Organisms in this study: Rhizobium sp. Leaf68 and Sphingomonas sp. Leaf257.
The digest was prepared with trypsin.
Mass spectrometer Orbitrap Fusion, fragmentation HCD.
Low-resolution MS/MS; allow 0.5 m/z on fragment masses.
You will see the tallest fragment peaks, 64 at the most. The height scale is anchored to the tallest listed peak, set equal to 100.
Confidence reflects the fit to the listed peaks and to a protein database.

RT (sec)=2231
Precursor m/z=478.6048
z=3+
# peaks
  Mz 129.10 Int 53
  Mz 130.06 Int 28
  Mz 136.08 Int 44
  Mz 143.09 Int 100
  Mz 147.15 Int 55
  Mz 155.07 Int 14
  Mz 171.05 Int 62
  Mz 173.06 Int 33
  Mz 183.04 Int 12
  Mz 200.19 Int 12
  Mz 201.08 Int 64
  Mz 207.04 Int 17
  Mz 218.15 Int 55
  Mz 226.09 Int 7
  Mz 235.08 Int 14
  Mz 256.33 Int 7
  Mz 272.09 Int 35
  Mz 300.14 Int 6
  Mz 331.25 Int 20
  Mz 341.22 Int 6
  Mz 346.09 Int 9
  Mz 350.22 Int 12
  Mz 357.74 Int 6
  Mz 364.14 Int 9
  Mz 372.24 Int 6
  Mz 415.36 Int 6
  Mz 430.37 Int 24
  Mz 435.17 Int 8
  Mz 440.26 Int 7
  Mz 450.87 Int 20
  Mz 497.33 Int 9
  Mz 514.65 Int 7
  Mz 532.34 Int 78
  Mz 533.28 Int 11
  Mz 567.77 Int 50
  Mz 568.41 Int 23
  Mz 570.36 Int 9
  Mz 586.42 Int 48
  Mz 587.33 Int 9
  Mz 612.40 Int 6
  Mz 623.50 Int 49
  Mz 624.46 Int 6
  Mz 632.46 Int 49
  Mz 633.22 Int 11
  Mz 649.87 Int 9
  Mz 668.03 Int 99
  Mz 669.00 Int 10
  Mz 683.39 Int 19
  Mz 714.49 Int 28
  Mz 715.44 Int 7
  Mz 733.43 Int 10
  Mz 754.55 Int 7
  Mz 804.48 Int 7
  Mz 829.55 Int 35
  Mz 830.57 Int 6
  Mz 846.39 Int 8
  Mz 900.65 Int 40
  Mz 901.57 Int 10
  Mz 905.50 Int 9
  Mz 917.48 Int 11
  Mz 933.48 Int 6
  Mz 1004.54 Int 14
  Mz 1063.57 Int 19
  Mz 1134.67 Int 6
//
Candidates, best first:
1) VAEAYADKGVVLAK [99%]
PTMs: none | Chemical formula: C65H108N16O20 | Intensity explained: 67% | Cleavages seen: 13 of 13 | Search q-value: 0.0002 | Observed mass: 1432.793 Da
Assigned peaks: 129.10: y1-H2O; 136.08: Imm-Y; 143.09: a2; 147.15: y1; 171.05: b2; 200.19: y2-H2O; 218.15: y2; 272.09: a3; 300.14: b3; 331.25: y3; 357.74: y7^2+; 415.36: y8^2+; 430.37: y4; 450.87: y9^2+; 532.34: y10^2+; 567.77: y11^2+; 586.42: y6; 632.46: y12^2+; 668.03: y13^2+; 714.49: y7; 715.44: y7 iso1; 829.55: y8; 830.57: y8 iso1; 900.65: y9; 901.57: y9 iso1; 905.50: b9; 1004.54: b10; 1063.57: y10; 1134.67: y11